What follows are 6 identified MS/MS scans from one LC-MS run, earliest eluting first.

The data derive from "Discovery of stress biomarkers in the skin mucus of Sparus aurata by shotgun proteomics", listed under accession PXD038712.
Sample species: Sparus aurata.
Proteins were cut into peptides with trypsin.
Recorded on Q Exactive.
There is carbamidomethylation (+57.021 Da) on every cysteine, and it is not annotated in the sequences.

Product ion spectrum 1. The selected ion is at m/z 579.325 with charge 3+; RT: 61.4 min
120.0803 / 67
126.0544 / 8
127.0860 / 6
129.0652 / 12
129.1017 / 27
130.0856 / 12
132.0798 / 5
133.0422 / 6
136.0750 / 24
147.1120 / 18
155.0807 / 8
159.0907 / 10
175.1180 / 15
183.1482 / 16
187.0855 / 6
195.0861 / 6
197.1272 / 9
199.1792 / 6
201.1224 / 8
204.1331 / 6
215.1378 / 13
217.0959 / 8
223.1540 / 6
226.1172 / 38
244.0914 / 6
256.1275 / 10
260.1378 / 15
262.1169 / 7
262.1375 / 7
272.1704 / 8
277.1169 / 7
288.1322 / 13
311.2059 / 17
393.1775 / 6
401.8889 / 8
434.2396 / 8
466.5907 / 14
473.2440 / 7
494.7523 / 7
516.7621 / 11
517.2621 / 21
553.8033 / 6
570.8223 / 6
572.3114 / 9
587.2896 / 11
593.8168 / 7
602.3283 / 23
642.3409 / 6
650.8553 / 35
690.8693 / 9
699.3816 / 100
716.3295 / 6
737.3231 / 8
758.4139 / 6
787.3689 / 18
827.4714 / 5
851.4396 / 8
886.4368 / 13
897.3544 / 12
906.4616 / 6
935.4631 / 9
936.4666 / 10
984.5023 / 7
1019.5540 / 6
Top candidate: AGPLPPPPNERPPALGR [90%]
PTMs: none
Molecular formula: C78H126N24O21
Peak annotations:
120.0803 / 67 unassigned
126.0544 / 8 unassigned
127.0860 / 6 unassigned
129.0652 / 12 b2
129.1017 / 27 unassigned
130.0856 / 12 unassigned
132.0798 / 5 unassigned
133.0422 / 6 unassigned
136.0750 / 24 unassigned
147.1120 / 18 unassigned
155.0807 / 8 unassigned
159.0907 / 10 unassigned
175.1180 / 15 y1
183.1482 / 16 unassigned
187.0855 / 6 unassigned
195.0861 / 6 unassigned
197.1272 / 9 unassigned
199.1792 / 6 unassigned
201.1224 / 8 unassigned
204.1331 / 6 unassigned
215.1378 / 13 unassigned
217.0959 / 8 unassigned
223.1540 / 6 unassigned
226.1172 / 38 b3
244.0914 / 6 unassigned
256.1275 / 10 unassigned
260.1378 / 15 unassigned
262.1169 / 7 unassigned
262.1375 / 7 unassigned
272.1704 / 8 unassigned
277.1169 / 7 unassigned
288.1322 / 13 unassigned
311.2059 / 17 unassigned
393.1775 / 6 unassigned
401.8889 / 8 unassigned
434.2396 / 8 unassigned
466.5907 / 14 unassigned
473.2440 / 7 unassigned
494.7523 / 7 unassigned
516.7621 / 11 unassigned
517.2621 / 21 unassigned
553.8033 / 6 y10^2
570.8223 / 6 unassigned
572.3114 / 9 unassigned
587.2896 / 11 unassigned
593.8168 / 7 y11-NH3^2
602.3283 / 23 y11^2
642.3409 / 6 y12-NH3^2
650.8553 / 35 y12^2
690.8693 / 9 y13-NH3^2
699.3816 / 100 y13^2
716.3295 / 6 unassigned
737.3231 / 8 unassigned
758.4139 / 6 unassigned
787.3689 / 18 unassigned
827.4714 / 5 unassigned
851.4396 / 8 unassigned
886.4368 / 13 unassigned
897.3544 / 12 unassigned
906.4616 / 6 unassigned
935.4631 / 9 unassigned
936.4666 / 10 unassigned
984.5023 / 7 unassigned
1019.5540 / 6 unassigned

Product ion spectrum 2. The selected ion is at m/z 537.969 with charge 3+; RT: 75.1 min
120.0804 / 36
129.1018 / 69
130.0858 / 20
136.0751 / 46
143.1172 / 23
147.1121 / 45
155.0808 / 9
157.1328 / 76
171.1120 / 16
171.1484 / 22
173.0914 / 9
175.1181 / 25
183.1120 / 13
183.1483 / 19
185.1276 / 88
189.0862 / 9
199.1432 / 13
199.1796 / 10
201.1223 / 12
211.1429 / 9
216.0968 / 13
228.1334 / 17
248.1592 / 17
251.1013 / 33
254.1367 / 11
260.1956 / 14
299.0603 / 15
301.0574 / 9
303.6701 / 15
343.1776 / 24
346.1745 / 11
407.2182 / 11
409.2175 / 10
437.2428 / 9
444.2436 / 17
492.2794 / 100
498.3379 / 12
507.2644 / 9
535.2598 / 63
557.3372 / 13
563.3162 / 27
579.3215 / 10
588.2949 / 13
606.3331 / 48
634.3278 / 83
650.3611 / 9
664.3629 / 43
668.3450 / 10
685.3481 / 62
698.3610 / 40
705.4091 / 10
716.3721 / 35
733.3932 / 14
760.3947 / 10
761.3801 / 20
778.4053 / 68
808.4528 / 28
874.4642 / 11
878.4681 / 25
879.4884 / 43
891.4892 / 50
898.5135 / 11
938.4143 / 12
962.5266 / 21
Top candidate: YRSQVVAGTNYLLK [90%]
PTMs: none
Molecular formula: C73H118N20O21
Peak annotations:
120.0804 / 36 unassigned
129.1018 / 69 y1-H2O
130.0858 / 20 y1-NH3
136.0751 / 46 Imm-Y
143.1172 / 23 unassigned
147.1121 / 45 y1
155.0808 / 9 unassigned
157.1328 / 76 unassigned
171.1120 / 16 unassigned
171.1484 / 22 unassigned
173.0914 / 9 unassigned
175.1181 / 25 unassigned
183.1120 / 13 unassigned
183.1483 / 19 unassigned
185.1276 / 88 unassigned
189.0862 / 9 unassigned
199.1432 / 13 unassigned
199.1796 / 10 unassigned
201.1223 / 12 unassigned
211.1429 / 9 unassigned
216.0968 / 13 unassigned
228.1334 / 17 VAG internal
248.1592 / 17 unassigned
251.1013 / 33 unassigned
254.1367 / 11 unassigned
260.1956 / 14 y2
299.0603 / 15 unassigned
301.0574 / 9 unassigned
303.6701 / 15 unassigned
343.1776 / 24 unassigned
346.1745 / 11 unassigned
407.2182 / 11 unassigned
409.2175 / 10 unassigned
437.2428 / 9 unassigned
444.2436 / 17 unassigned
492.2794 / 100 unassigned
498.3379 / 12 unassigned
507.2644 / 9 a4
535.2598 / 63 b4
557.3372 / 13 unassigned
563.3162 / 27 unassigned
579.3215 / 10 unassigned
588.2949 / 13 unassigned
606.3331 / 48 a5
634.3278 / 83 b5
650.3611 / 9 unassigned
664.3629 / 43 unassigned
668.3450 / 10 unassigned
685.3481 / 62 unassigned
698.3610 / 40 unassigned
705.4091 / 10 unassigned
716.3721 / 35 b6-NH3
733.3932 / 14 b6
760.3947 / 10 unassigned
761.3801 / 20 unassigned
778.4053 / 68 unassigned
808.4528 / 28 y7
874.4642 / 11 unassigned
878.4681 / 25 unassigned
879.4884 / 43 y8
891.4892 / 50 unassigned
898.5135 / 11 unassigned
938.4143 / 12 unassigned
962.5266 / 21 unassigned

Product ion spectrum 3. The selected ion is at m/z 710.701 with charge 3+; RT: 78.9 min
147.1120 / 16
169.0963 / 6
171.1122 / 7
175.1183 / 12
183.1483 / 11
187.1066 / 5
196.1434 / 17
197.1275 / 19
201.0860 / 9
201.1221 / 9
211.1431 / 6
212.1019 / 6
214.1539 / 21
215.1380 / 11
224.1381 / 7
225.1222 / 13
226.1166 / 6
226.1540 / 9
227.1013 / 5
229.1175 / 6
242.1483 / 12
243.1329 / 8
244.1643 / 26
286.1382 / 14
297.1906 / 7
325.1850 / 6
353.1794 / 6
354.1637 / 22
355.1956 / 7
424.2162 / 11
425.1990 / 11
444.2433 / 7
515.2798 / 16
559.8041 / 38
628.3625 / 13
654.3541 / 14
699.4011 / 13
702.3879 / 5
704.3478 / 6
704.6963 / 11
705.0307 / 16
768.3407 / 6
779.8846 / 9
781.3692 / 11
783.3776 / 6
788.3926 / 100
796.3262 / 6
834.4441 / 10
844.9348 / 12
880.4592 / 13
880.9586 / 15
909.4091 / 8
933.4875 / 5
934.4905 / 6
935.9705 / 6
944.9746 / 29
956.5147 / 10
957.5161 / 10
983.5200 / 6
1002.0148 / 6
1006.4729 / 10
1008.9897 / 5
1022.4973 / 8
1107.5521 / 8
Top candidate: QIEALPASSDQRPSFQLSR [90%]
PTMs: none
Molecular formula: C91H148N28O31
Peak annotations:
147.1120 / 16 unassigned
169.0963 / 6 PA internal
171.1122 / 7 unassigned
175.1183 / 12 y1
183.1483 / 11 LP-CO internal
187.1066 / 5 unassigned
196.1434 / 17 unassigned
197.1275 / 19 unassigned
201.0860 / 9 EA internal
201.1221 / 9 LS internal
211.1431 / 6 LP internal
212.1019 / 6 unassigned
214.1539 / 21 a2
215.1380 / 11 IE-CO internal
224.1381 / 7 b2-H2O
225.1222 / 13 b2-NH3
226.1166 / 6 unassigned
226.1540 / 9 unassigned
227.1013 / 5 unassigned
229.1175 / 6 unassigned
242.1483 / 12 b2
243.1329 / 8 IE internal
244.1643 / 26 unassigned
286.1382 / 14 unassigned
297.1906 / 7 unassigned
325.1850 / 6 unassigned
353.1794 / 6 b3-H2O
354.1637 / 22 b3-NH3
355.1956 / 7 unassigned
424.2162 / 11 b4-H2O
425.1990 / 11 b4-NH3
444.2433 / 7 unassigned
515.2798 / 16 unassigned
559.8041 / 38 y9^2
628.3625 / 13 unassigned
654.3541 / 14 unassigned
699.4011 / 13 unassigned
702.3879 / 5 unassigned
704.3478 / 6 y12^2
704.6963 / 11 prec-H2O^3
705.0307 / 16 prec-NH3^3
768.3407 / 6 unassigned
779.8846 / 9 y14-NH3^2
781.3692 / 11 unassigned
783.3776 / 6 unassigned
788.3926 / 100 y14^2
796.3262 / 6 unassigned
834.4441 / 10 y7
844.9348 / 12 y15^2
880.4592 / 13 y16^2
880.9586 / 15 y16^2+i
909.4091 / 8 unassigned
933.4875 / 5 unassigned
934.4905 / 6 unassigned
935.9705 / 6 y17-H2O^2
944.9746 / 29 y17^2
956.5147 / 10 unassigned
957.5161 / 10 unassigned
983.5200 / 6 unassigned
1002.0148 / 6 unassigned
1006.4729 / 10 unassigned
1008.9897 / 5 unassigned
1022.4973 / 8 unassigned
1107.5521 / 8 unassigned

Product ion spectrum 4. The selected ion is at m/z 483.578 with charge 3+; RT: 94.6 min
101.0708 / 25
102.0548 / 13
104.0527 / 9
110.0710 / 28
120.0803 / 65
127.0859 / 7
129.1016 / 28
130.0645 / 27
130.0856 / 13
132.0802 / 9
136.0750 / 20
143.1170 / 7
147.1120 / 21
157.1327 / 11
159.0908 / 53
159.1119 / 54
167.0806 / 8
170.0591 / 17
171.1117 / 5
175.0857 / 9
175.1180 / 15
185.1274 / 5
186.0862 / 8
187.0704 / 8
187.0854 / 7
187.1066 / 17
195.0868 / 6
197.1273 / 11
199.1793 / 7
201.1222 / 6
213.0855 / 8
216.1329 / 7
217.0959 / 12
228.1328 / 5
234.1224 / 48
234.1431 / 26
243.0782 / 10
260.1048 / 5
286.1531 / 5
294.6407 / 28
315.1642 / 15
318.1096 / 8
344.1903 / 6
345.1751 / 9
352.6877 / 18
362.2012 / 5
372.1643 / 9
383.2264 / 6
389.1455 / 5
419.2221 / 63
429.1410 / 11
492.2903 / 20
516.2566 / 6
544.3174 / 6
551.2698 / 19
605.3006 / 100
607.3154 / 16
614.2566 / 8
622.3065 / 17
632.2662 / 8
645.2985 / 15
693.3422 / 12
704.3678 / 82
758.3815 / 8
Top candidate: SVQMEGLVWGQSK [99%]
PTMs: none
Molecular formula: C63H101N17O20S
Peak annotations:
101.0708 / 25 Imm-Q
102.0548 / 13 Imm-E
104.0527 / 9 Imm-M
110.0710 / 28 unassigned
120.0803 / 65 unassigned
127.0859 / 7 unassigned
129.1016 / 28 y1-H2O
130.0645 / 27 unassigned
130.0856 / 13 y1-NH3
132.0802 / 9 unassigned
136.0750 / 20 unassigned
143.1170 / 7 GL-CO internal
147.1120 / 21 y1
157.1327 / 11 unassigned
159.0908 / 53 Imm-W
159.1119 / 54 a2
167.0806 / 8 unassigned
170.0591 / 17 unassigned
171.1117 / 5 GL internal
175.0857 / 9 unassigned
175.1180 / 15 unassigned
185.1274 / 5 unassigned
186.0862 / 8 GQ internal
187.0704 / 8 EG internal
187.0854 / 7 unassigned
187.1066 / 17 b2
195.0868 / 6 unassigned
197.1273 / 11 unassigned
199.1793 / 7 unassigned
201.1222 / 6 unassigned
213.0855 / 8 unassigned
216.1329 / 7 y2-H2O
217.0959 / 12 unassigned
228.1328 / 5 VQ internal
234.1224 / 48 unassigned
234.1431 / 26 y2
243.0782 / 10 unassigned
260.1048 / 5 QM internal
286.1531 / 5 VW internal
294.6407 / 28 y5-NH3^2
315.1642 / 15 b3
318.1096 / 8 MEG internal
344.1903 / 6 y3-H2O
345.1751 / 9 y3-NH3
352.6877 / 18 y6^2
362.2012 / 5 y3
372.1643 / 9 WGQ internal
383.2264 / 6 unassigned
389.1455 / 5 QME internal
419.2221 / 63 y4
429.1410 / 11 unassigned
492.2903 / 20 unassigned
516.2566 / 6 unassigned
544.3174 / 6 unassigned
551.2698 / 19 unassigned
605.3006 / 100 y5
607.3154 / 16 unassigned
614.2566 / 8 b6-H2O
622.3065 / 17 unassigned
632.2662 / 8 b6
645.2985 / 15 unassigned
693.3422 / 12 unassigned
704.3678 / 82 y6
758.3815 / 8 unassigned

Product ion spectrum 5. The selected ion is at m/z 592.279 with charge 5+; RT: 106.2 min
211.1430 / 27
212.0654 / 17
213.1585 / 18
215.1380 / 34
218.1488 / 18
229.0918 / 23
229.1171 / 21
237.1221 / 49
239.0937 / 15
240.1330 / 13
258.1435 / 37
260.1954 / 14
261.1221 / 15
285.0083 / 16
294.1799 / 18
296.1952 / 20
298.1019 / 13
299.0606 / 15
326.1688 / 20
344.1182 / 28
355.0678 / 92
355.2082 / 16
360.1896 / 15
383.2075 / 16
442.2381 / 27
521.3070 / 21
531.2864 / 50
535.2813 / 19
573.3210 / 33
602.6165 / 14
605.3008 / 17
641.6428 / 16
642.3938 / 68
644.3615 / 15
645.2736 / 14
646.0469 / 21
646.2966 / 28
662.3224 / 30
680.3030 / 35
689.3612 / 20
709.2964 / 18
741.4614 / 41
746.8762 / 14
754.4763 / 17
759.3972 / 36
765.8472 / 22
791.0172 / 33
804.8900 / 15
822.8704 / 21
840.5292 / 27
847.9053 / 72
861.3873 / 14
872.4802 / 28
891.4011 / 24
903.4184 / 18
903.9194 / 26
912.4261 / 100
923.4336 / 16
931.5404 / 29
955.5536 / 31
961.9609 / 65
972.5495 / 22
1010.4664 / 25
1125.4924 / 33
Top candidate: ITYPIDETMIHNGLPHDSNFGYSHAK [90%]
PTMs: none
Molecular formula: C132H193N35O41S
Peak annotations:
211.1430 / 27 unassigned
212.0654 / 17 unassigned
213.1585 / 18 unassigned
215.1380 / 34 b2
218.1488 / 18 y2
229.0918 / 23 unassigned
229.1171 / 21 unassigned
237.1221 / 49 unassigned
239.0937 / 15 unassigned
240.1330 / 13 unassigned
258.1435 / 37 unassigned
260.1954 / 14 unassigned
261.1221 / 15 unassigned
285.0083 / 16 unassigned
294.1799 / 18 unassigned
296.1952 / 20 unassigned
298.1019 / 13 unassigned
299.0606 / 15 unassigned
326.1688 / 20 unassigned
344.1182 / 28 unassigned
355.0678 / 92 unassigned
355.2082 / 16 y3
360.1896 / 15 b3-H2O
383.2075 / 16 unassigned
442.2381 / 27 y4
521.3070 / 21 unassigned
531.2864 / 50 unassigned
535.2813 / 19 unassigned
573.3210 / 33 unassigned
602.6165 / 14 unassigned
605.3008 / 17 y5
641.6428 / 16 unassigned
642.3938 / 68 unassigned
644.3615 / 15 unassigned
645.2736 / 14 unassigned
646.0469 / 21 unassigned
646.2966 / 28 unassigned
662.3224 / 30 y6
680.3030 / 35 y12^2
689.3612 / 20 unassigned
709.2964 / 18 unassigned
741.4614 / 41 unassigned
746.8762 / 14 unassigned
754.4763 / 17 unassigned
759.3972 / 36 unassigned
765.8472 / 22 unassigned
791.0172 / 33 unassigned
804.8900 / 15 unassigned
822.8704 / 21 unassigned
840.5292 / 27 unassigned
847.9053 / 72 unassigned
861.3873 / 14 unassigned
872.4802 / 28 unassigned
891.4011 / 24 unassigned
903.4184 / 18 unassigned
903.9194 / 26 unassigned
912.4261 / 100 unassigned
923.4336 / 16 y8
931.5404 / 29 unassigned
955.5536 / 31 unassigned
961.9609 / 65 unassigned
972.5495 / 22 unassigned
1010.4664 / 25 y9
1125.4924 / 33 y10

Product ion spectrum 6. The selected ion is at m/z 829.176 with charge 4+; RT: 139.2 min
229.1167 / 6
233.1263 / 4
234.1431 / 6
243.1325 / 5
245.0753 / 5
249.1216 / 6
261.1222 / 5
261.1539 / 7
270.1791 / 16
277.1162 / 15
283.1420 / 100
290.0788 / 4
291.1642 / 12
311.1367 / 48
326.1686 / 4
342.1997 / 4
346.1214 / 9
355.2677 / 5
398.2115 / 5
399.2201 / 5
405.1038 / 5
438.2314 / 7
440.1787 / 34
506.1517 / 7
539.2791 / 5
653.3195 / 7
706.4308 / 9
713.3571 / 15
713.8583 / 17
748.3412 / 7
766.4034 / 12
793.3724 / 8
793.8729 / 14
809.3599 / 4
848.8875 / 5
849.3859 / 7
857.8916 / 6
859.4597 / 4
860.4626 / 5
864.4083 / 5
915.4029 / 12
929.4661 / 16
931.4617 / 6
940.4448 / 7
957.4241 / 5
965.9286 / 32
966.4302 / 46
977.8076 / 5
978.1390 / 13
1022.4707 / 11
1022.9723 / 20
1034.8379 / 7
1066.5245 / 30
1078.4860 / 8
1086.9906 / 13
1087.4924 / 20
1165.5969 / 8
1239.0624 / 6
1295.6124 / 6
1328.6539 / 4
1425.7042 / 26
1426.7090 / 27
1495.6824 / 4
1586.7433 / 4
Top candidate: LVGILDILDEENRLPQPSDQHFADTVHNK [90%]
PTMs: none
Molecular formula: C145H229N41O48
Peak annotations:
229.1167 / 6 unassigned
233.1263 / 4 unassigned
234.1431 / 6 unassigned
243.1325 / 5 unassigned
245.0753 / 5 unassigned
249.1216 / 6 unassigned
261.1222 / 5 unassigned
261.1539 / 7 y2
270.1791 / 16 b3
277.1162 / 15 unassigned
283.1420 / 100 unassigned
290.0788 / 4 unassigned
291.1642 / 12 unassigned
311.1367 / 48 unassigned
326.1686 / 4 unassigned
342.1997 / 4 unassigned
346.1214 / 9 unassigned
355.2677 / 5 unassigned
398.2115 / 5 y3
399.2201 / 5 unassigned
405.1038 / 5 unassigned
438.2314 / 7 unassigned
440.1787 / 34 unassigned
506.1517 / 7 unassigned
539.2791 / 5 unassigned
653.3195 / 7 unassigned
706.4308 / 9 unassigned
713.3571 / 15 y6
713.8583 / 17 unassigned
748.3412 / 7 y13^2
766.4034 / 12 unassigned
793.3724 / 8 unassigned
793.8729 / 14 unassigned
809.3599 / 4 unassigned
848.8875 / 5 unassigned
849.3859 / 7 unassigned
857.8916 / 6 unassigned
859.4597 / 4 unassigned
860.4626 / 5 unassigned
864.4083 / 5 unassigned
915.4029 / 12 unassigned
929.4661 / 16 unassigned
931.4617 / 6 y8
940.4448 / 7 unassigned
957.4241 / 5 unassigned
965.9286 / 32 unassigned
966.4302 / 46 unassigned
977.8076 / 5 y25^3
978.1390 / 13 y25^3+i
1022.4707 / 11 unassigned
1022.9723 / 20 unassigned
1034.8379 / 7 unassigned
1066.5245 / 30 unassigned
1078.4860 / 8 unassigned
1086.9906 / 13 unassigned
1087.4924 / 20 unassigned
1165.5969 / 8 unassigned
1239.0624 / 6 y21^2
1295.6124 / 6 y22^2
1328.6539 / 4 unassigned
1425.7042 / 26 unassigned
1426.7090 / 27 unassigned
1495.6824 / 4 y13
1586.7433 / 4 unassigned
Apparently also in the isolation window: YFEITDECPYVHYLNTFGSK (3+, m/z 828.38): 234.1431 (y2) | 291.1642 (y3) | 311.1367 (b2) | 438.2314 (y4) | 440.1787 (b3) | 539.2791 (y5) | 653.3195 (y6) | 766.4034 (y7) | 929.4661 (y8) | 1066.5245 (y9) | 1165.5969 (y10) | 1328.6539 (y11) | 1425.7042 (y12)